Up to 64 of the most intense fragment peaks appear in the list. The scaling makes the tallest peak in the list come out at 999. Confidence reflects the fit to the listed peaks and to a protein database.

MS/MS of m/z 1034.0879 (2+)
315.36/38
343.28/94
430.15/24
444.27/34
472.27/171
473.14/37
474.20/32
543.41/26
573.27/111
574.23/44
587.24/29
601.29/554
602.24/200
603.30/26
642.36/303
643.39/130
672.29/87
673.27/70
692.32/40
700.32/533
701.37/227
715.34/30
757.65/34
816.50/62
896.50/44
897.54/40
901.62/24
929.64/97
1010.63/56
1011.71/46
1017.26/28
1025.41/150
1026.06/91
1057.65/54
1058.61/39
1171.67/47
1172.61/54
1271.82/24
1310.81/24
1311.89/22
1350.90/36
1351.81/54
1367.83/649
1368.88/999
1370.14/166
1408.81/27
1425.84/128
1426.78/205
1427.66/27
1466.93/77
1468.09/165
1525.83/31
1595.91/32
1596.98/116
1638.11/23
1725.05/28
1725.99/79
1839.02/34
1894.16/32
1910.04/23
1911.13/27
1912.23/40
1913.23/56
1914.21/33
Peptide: (tmt)-LEEVPVNSNVDVLGVVR
Assignment confidence: high
Formula: C88[13C]4H156N23[15N]O29
Calculated monoisotopic mass: 2066.1575 Da
Share of listed intensity explained: 60%
Bonds covered: 10 of 16
Organism: Paratrimastix pyriformis
Precursor neutral mass: 2066.161 Da
Stretches of unproven order: P5-V6, S8-V10, G14-R17
Explained peaks: 315.36: a1, 343.28: b1, 430.15: y4, 444.27: a2, 472.27: b2, 473.14: b2 13C, 543.41: y5, 573.27: a3, 601.29: b3, 602.24: b3 13C, 642.36: y6, 643.39: y6 13C, 672.29: a4, 700.32: b4, 701.37: b4 13C, 757.65: y7, 896.50: b6, 1010.63: b7, 1025.41: precursor-18^2, 1026.06: precursor-17^2, 1057.65: y10, 1058.61: y10 13C, 1171.67: y11, 1310.81: b10, 1311.89: b10 13C, 1367.83: y13, 1408.81: b11-17, 1425.84: b11, 1466.93: y14, 1595.91: y15, 1638.11: b13, 1725.05: y16

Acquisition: The material is from Paratrimastix pyriformis. Conditions of this sample: material: cells; tmt channels: differential centrifugation subcellular fractions (LOPIT). Proteolysis was carried out with trypsin. The fragmentation method was CID, and the measurements were made on Orbitrap Fusion. The fragment scans are low resolution (about ±0.5 m/z).